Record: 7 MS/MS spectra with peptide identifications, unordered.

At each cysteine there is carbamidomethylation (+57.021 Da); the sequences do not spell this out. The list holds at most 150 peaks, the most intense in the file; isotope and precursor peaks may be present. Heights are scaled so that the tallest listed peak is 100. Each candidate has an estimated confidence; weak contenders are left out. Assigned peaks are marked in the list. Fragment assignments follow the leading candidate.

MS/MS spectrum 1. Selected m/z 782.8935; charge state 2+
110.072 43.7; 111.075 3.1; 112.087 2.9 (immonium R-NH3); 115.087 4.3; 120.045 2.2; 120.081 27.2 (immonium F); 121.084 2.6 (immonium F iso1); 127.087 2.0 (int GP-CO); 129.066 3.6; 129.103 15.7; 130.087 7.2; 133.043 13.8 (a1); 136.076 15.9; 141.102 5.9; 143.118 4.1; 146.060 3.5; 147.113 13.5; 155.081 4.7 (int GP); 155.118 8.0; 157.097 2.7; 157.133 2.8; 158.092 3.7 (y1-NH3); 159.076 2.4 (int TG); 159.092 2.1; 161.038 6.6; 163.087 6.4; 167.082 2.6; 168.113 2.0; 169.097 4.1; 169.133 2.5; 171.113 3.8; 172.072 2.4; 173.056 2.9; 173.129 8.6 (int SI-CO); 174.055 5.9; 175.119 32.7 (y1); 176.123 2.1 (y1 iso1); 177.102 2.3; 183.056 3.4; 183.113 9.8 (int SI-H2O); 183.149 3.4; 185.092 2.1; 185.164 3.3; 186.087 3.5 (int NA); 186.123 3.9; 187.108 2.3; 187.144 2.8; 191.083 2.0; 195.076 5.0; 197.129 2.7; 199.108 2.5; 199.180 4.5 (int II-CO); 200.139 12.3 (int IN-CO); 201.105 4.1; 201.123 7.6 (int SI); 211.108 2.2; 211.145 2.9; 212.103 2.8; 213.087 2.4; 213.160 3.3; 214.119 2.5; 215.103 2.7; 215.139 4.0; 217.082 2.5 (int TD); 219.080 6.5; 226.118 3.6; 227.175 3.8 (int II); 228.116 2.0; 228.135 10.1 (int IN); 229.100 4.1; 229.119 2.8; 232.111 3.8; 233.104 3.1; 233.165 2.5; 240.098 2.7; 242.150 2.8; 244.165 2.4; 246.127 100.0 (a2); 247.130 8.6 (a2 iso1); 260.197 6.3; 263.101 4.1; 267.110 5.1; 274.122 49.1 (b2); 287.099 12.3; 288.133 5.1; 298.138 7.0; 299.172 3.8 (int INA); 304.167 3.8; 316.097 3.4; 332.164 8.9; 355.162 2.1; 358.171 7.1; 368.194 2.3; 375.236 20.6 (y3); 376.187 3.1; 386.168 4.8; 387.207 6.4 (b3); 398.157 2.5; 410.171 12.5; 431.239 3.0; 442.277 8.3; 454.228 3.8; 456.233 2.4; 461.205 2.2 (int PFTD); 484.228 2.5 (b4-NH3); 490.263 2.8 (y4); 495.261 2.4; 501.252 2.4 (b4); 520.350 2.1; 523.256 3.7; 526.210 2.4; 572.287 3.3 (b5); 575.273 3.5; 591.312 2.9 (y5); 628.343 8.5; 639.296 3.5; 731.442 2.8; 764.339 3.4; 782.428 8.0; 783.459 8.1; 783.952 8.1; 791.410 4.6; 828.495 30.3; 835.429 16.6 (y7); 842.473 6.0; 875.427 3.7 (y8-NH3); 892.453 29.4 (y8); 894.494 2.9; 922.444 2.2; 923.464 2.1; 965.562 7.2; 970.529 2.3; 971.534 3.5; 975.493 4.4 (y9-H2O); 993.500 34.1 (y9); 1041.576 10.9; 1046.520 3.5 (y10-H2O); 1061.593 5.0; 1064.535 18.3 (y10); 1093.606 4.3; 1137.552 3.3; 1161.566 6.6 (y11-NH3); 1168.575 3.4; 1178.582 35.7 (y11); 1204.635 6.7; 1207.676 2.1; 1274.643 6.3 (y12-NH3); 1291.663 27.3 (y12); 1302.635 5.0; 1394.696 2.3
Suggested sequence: CIINATGPFTDSIR
P(correct): 0.99
Calculated monoisotopic mass: 1563.7715 Da | Share of listed intensity explained: 50% | Cleavages seen: 10 of 13

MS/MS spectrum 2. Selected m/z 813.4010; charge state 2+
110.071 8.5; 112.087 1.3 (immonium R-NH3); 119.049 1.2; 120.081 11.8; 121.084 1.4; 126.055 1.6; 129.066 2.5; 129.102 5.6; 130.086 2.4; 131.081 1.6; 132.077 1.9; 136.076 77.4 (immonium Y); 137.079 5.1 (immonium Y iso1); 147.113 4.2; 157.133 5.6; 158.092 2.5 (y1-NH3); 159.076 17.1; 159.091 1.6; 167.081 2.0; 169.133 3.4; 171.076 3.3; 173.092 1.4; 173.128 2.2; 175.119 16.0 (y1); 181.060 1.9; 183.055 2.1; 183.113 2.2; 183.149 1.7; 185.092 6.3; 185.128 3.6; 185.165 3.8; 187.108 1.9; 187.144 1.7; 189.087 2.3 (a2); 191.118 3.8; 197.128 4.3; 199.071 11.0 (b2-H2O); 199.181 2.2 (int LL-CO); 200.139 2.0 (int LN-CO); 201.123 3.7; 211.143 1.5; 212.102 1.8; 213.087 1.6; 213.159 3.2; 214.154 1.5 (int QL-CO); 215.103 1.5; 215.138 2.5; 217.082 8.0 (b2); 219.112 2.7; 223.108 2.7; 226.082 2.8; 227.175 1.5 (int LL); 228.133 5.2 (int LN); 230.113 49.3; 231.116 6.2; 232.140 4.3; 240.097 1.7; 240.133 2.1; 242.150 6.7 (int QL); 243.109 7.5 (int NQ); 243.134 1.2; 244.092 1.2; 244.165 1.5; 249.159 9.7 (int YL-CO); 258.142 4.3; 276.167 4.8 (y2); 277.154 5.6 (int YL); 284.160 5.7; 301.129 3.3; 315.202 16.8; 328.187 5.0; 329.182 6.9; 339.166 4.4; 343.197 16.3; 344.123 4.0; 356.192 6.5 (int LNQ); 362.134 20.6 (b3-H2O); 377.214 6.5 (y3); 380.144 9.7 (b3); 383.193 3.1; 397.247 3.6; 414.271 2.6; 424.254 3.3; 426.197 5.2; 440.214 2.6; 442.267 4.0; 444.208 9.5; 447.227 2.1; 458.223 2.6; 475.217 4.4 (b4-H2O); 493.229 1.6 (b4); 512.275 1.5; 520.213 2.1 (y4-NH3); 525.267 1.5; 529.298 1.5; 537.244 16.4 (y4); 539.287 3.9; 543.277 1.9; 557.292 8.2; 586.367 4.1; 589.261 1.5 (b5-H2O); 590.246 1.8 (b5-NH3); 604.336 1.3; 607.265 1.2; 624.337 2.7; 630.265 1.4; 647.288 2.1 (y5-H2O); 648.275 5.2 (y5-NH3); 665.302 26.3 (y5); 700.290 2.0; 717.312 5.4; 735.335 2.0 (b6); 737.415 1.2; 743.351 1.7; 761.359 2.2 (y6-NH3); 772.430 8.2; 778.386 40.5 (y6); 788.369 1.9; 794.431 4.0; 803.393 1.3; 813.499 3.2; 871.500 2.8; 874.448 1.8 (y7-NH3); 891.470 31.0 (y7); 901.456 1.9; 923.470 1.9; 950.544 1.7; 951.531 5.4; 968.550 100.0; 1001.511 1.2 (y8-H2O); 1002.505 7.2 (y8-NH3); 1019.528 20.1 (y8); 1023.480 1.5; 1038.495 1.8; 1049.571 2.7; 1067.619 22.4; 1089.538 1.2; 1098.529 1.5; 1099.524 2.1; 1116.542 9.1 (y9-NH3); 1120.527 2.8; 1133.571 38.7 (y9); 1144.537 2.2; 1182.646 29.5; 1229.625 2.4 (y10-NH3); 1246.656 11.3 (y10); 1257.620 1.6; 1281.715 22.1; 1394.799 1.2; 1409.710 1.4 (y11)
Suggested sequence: ESYLNQLLQCTTR
P(correct): 0.99
Calculated monoisotopic mass: 1624.7879 Da | Share of listed intensity explained: 44% | Cleavages seen: 11 of 12

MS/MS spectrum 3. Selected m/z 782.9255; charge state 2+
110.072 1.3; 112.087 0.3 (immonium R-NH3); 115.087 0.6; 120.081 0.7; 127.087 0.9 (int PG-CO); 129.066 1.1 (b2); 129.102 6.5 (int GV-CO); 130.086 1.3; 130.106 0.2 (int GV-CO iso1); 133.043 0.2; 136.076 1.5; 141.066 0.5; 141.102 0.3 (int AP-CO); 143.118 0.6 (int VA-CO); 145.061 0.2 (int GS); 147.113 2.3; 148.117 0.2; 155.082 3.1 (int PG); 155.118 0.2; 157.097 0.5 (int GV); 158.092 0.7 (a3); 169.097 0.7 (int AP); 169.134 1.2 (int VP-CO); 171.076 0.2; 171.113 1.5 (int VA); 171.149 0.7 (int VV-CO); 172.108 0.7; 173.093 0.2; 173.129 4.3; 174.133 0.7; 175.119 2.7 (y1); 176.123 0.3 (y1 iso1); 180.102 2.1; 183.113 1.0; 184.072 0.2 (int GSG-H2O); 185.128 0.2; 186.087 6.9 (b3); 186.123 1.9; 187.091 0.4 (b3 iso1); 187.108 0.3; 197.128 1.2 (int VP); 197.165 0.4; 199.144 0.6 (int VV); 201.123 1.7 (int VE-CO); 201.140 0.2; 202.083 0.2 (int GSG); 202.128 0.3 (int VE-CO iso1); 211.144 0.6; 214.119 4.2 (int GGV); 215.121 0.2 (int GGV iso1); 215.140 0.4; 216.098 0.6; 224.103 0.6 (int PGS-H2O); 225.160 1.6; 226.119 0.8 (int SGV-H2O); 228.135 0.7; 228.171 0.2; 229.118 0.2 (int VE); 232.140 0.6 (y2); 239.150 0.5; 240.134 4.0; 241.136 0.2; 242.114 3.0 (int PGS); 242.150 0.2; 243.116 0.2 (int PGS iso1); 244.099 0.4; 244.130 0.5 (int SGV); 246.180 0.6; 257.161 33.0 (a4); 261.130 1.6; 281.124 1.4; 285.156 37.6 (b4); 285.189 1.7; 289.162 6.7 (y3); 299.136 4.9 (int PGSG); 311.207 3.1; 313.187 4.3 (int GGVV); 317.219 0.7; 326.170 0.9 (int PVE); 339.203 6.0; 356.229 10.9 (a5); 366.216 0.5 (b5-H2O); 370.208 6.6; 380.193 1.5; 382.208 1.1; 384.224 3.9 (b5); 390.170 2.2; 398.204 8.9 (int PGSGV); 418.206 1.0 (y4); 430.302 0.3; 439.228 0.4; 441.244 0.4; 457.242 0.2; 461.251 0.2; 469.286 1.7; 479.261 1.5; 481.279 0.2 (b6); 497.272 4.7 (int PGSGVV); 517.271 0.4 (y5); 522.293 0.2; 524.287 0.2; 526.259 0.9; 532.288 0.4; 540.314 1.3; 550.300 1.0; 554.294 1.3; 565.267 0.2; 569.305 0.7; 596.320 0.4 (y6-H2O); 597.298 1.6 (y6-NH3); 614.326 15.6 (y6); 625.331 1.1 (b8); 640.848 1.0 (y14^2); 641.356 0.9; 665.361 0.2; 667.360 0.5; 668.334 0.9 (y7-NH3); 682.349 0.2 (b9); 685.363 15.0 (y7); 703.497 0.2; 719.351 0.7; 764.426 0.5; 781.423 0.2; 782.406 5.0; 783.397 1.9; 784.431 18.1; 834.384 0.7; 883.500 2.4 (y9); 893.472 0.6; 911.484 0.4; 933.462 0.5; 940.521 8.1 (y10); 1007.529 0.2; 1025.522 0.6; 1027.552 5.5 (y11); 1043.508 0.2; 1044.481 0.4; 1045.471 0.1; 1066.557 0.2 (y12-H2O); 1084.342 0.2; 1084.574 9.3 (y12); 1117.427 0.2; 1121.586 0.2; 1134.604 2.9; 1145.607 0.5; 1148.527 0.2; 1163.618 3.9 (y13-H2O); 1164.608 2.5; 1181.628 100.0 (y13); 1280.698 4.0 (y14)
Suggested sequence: AGGVVPGSGVVAPVEGGR
P(correct): 0.99
Calculated monoisotopic mass: 1563.8369 Da | Share of listed intensity explained: 76% | Cleavages seen: 15 of 17

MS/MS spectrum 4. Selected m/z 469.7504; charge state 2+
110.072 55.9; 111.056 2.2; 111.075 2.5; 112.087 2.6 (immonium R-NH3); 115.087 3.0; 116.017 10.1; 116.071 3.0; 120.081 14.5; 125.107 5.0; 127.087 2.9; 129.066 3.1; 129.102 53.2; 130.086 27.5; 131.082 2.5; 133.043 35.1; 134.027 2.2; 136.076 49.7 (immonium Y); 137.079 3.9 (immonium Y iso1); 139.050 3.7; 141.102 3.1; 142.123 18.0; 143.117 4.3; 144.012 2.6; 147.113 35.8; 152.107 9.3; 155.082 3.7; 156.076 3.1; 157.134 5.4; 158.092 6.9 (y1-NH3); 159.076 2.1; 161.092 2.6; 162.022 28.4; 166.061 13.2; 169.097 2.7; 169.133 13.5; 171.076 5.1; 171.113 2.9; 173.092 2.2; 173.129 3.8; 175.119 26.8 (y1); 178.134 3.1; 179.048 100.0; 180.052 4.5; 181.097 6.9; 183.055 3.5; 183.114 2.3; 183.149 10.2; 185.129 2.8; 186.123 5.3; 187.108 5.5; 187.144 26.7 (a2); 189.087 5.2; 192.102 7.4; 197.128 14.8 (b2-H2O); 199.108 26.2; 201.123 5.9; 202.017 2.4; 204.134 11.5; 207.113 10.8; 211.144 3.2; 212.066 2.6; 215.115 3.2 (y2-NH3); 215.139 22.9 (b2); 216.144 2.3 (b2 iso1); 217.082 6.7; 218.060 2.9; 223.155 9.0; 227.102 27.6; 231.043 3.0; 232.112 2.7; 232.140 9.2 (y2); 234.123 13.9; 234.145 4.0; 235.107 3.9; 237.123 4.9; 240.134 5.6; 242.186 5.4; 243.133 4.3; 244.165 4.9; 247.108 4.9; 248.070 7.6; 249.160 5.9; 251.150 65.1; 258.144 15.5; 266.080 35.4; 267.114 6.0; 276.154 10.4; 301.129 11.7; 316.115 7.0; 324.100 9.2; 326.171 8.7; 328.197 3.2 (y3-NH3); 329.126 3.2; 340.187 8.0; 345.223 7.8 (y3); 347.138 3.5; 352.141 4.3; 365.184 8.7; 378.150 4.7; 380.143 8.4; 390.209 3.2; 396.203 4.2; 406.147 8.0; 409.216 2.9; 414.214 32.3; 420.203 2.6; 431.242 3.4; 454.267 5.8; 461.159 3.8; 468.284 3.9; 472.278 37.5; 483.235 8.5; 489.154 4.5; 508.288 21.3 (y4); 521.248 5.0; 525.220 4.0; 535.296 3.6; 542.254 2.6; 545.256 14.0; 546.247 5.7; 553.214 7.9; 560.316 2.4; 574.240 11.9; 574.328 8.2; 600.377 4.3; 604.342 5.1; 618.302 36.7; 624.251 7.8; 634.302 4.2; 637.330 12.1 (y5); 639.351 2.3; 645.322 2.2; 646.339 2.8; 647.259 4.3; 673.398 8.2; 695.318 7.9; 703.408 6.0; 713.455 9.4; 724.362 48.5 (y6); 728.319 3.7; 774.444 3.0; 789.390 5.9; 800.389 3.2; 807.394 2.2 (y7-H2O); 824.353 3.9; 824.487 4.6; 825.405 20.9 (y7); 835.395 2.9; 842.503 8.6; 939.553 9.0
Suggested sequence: LTSEYIGR
P(correct): 0.99
Calculated monoisotopic mass: 937.4869 Da | Share of listed intensity explained: 18% | Cleavages seen: 7 of 7

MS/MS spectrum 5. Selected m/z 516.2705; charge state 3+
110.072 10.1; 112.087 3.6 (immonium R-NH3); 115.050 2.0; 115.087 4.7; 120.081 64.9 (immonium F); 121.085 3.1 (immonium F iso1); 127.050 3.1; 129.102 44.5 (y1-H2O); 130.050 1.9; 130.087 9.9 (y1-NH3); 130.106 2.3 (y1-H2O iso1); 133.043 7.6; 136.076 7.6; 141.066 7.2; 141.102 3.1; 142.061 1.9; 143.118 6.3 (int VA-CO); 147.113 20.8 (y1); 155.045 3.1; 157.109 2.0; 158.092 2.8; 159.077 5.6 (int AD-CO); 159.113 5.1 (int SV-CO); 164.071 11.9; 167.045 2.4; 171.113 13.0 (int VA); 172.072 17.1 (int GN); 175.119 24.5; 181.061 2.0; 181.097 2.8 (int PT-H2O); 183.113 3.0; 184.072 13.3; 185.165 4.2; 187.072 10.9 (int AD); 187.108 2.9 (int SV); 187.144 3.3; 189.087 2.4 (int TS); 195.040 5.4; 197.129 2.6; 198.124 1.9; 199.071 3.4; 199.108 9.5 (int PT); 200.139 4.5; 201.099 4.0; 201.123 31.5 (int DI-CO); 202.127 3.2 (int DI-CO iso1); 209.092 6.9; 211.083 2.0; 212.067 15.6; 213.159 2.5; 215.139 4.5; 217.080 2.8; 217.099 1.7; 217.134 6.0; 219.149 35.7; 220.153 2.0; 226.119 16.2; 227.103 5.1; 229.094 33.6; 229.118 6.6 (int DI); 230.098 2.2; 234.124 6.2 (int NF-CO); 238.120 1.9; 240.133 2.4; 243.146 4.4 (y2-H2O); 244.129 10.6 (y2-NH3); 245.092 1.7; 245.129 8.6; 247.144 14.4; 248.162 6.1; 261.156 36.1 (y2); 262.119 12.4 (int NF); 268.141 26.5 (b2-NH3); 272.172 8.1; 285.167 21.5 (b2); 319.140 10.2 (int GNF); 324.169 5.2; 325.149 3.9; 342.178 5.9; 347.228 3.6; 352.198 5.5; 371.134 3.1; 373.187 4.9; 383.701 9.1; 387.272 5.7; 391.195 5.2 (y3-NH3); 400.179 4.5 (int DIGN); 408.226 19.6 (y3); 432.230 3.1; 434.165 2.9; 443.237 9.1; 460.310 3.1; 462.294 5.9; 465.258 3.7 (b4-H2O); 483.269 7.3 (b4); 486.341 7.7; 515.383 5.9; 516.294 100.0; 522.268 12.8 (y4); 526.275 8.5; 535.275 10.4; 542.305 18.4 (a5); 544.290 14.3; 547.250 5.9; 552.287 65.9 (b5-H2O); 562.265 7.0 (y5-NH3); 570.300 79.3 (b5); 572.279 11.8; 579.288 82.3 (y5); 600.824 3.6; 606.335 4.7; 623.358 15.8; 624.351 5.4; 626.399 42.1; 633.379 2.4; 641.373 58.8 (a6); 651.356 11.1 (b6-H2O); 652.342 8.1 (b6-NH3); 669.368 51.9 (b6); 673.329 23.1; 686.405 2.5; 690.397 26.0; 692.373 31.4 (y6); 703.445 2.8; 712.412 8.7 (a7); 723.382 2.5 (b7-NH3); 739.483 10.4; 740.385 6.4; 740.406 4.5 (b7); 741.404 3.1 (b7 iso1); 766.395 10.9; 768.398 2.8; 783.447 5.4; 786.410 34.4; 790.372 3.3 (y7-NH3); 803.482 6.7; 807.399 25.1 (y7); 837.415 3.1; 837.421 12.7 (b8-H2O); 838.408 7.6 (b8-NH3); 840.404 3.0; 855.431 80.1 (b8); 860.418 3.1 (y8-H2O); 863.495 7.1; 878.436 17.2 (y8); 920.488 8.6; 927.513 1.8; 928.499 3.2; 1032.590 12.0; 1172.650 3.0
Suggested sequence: QRPTSVADIGNFNK
P(correct): 0.99
Calculated monoisotopic mass: 1545.7900 Da | Share of listed intensity explained: 56% | Cleavages seen: 11 of 13

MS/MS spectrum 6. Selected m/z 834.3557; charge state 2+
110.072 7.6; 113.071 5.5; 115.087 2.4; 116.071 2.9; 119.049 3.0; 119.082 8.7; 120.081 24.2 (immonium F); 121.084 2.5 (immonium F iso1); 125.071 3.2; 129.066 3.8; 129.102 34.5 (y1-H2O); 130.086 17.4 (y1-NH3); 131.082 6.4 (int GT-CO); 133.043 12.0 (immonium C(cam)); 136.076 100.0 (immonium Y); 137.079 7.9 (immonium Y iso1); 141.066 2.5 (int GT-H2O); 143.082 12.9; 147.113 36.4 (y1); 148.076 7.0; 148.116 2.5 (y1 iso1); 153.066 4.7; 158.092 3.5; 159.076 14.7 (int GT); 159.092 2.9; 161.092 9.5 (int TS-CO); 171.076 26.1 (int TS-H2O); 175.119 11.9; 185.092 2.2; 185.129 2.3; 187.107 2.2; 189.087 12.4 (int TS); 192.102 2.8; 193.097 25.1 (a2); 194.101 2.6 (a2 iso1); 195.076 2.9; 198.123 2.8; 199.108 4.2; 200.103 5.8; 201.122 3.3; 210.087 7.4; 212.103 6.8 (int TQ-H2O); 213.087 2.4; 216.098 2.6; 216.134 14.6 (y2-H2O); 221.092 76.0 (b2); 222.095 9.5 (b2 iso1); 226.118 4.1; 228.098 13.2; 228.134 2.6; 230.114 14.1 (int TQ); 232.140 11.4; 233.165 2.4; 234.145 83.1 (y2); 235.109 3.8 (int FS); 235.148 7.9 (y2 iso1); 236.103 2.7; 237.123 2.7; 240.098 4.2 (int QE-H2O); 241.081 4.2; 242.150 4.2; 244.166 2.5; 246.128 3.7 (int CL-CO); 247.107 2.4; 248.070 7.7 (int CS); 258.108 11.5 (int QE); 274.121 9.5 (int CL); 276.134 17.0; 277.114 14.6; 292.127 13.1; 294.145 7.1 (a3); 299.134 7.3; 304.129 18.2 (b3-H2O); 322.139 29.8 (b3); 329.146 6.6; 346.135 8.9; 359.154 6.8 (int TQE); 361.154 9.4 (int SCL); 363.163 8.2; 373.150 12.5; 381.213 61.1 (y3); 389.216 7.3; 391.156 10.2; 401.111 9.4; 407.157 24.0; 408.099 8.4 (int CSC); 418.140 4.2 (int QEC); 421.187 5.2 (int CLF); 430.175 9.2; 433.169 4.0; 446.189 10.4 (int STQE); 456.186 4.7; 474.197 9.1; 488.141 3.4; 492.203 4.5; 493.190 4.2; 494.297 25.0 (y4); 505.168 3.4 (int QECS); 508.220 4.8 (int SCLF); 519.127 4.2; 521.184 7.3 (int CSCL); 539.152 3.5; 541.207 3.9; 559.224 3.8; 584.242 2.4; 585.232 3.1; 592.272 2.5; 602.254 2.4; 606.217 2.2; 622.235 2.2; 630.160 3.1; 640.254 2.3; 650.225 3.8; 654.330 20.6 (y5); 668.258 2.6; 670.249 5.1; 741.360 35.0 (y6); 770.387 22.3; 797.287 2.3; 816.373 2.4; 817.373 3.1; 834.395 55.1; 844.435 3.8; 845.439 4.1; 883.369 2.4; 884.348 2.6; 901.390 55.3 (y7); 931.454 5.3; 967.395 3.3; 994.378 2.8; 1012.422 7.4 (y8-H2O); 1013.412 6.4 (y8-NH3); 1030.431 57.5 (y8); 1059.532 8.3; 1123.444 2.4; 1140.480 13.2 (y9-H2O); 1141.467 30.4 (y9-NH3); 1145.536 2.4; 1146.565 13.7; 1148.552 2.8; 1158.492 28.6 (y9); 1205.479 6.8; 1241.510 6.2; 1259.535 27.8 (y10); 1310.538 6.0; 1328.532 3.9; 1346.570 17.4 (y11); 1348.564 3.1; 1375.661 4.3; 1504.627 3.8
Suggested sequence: YGTSTQECSCLFSK
P(correct): 0.99
Calculated monoisotopic mass: 1666.6967 Da | Share of listed intensity explained: 66% | Cleavages seen: 12 of 13

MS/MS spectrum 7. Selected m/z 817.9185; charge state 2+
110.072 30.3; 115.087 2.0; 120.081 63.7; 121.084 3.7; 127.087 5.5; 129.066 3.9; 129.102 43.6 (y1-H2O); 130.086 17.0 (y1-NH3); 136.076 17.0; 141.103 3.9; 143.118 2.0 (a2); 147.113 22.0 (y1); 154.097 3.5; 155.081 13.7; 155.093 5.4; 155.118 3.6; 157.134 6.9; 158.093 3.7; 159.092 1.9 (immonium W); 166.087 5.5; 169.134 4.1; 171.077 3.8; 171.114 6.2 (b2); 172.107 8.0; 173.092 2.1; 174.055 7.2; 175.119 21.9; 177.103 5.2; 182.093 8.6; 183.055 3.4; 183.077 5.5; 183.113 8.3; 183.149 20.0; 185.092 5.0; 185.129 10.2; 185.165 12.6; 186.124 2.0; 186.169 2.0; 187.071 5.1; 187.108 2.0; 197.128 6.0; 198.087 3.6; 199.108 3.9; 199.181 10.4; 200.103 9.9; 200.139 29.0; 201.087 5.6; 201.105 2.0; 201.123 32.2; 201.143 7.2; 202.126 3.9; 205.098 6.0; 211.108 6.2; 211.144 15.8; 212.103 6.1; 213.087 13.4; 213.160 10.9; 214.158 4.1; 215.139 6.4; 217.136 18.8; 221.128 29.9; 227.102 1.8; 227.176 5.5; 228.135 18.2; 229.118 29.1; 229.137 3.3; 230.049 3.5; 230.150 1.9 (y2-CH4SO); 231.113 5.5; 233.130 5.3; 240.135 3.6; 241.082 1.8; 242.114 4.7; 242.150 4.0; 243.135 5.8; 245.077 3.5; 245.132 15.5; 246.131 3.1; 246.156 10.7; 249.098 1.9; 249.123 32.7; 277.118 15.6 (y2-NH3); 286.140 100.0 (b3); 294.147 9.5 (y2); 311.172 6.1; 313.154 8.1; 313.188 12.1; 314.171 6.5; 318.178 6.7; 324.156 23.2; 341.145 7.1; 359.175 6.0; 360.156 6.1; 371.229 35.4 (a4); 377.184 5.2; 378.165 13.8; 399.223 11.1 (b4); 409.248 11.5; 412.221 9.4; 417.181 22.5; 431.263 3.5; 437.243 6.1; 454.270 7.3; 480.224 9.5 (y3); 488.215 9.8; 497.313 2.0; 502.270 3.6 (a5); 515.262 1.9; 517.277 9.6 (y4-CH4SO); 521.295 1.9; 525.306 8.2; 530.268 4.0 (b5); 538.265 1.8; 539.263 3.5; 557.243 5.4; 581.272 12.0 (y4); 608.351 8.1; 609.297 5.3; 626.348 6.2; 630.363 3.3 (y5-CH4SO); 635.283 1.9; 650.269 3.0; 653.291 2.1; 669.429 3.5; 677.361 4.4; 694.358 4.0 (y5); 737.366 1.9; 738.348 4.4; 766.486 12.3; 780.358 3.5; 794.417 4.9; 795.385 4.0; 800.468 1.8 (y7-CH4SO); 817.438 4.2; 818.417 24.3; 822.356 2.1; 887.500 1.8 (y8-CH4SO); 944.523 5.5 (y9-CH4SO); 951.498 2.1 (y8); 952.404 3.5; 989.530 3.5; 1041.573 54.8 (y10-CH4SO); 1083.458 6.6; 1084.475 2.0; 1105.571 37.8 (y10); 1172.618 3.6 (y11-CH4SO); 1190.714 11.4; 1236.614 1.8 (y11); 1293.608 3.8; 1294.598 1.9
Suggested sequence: LGDIMPGSGLLTWM[Oxidation]K
P(correct): 0.99
Calculated monoisotopic mass: 1633.8208 Da | Share of listed intensity explained: 29% | Cleavages seen: 10 of 14

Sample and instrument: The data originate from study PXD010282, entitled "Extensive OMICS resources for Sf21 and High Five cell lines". The study covers Spodoptera frugiperda and Trichoplusia ni. The protease here was trypsin. Fragment peaks have been charge-reduced to 1+ wherever their charge could be determined.